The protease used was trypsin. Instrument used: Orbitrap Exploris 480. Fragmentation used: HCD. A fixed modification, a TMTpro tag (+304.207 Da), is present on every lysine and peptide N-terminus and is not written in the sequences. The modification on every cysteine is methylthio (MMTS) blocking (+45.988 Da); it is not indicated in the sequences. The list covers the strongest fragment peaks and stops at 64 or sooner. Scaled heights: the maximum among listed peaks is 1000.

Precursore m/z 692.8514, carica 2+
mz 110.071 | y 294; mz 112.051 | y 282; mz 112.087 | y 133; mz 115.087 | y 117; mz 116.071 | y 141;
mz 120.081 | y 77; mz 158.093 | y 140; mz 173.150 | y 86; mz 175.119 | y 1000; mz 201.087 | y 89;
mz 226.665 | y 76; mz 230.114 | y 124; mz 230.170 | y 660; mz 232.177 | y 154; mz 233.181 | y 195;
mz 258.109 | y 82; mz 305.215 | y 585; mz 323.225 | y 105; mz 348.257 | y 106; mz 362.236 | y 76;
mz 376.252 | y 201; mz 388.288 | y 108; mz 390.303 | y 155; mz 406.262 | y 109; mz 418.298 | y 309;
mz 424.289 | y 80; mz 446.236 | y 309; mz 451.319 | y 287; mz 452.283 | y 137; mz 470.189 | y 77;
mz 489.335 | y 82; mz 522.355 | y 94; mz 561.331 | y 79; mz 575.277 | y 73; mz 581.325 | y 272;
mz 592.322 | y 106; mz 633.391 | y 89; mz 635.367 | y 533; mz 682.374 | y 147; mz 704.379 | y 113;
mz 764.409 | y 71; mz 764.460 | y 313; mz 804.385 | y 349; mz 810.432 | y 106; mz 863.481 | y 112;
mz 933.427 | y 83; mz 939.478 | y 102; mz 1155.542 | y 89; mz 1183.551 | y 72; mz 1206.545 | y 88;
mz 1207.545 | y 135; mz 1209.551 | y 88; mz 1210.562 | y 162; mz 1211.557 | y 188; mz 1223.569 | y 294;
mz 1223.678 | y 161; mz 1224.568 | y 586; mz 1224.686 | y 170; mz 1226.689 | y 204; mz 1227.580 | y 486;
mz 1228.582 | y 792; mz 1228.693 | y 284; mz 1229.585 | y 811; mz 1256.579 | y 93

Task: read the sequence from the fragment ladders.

Precursor at m/z 692.8514 and 2+, hence neutral mass 1383.688 Da.

y ladder as read from the C-terminus, with water plus a proton (19.018) as the base:
y1 175.119: +156.101 = R
y? 446.236: +271.117 = a mass that would fit D + R
y? 575.277: +129.041 = E
y? 804.385: +229.108 = a mass that would fit Q + T
y? 933.427: +129.042 = E
From: last y ion; to: whole peptide (MH+); difference: 451.27 = F with the terminal +304.21

Reading the b ions from the N-terminus, with a proton (1.007) as the start:
b1 452.283: +451.276 = F with the terminal +304.21
b2 581.325: +129.042 = E
b3 682.374: +101.049 = T
b4 810.432: +128.058 = Q
b5 939.478: +129.046 = E

So far the sequence reads FETQE[271.117 Da]R, with masses in place of the unread parts.

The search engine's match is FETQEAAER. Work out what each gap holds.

AAE accounts for the 271.117 gap (calc. 271.117).
Whole peptide: calculated 1383.695 Da, measured 1383.688.

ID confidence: 99%
Interpreted peaks:
| m/z | ion |
|---|---|
| 175.12 | y1 |
| 305.22 | cleaved tag |
| 804.39 | y7 |
| 446.24 | y4 |
| 581.33 | b2 |
| 682.37 | b3 |
| 158.09 | y1-NH3 |
| 452.28 | b1 |
| 112.09 | immonium R-NH3 |
| 810.43 | b4 |
| 939.48 | b5 |
| 933.43 | y8 |
| 424.29 | a1 |
| 120.08 | immonium F |
| 575.28 | y5 |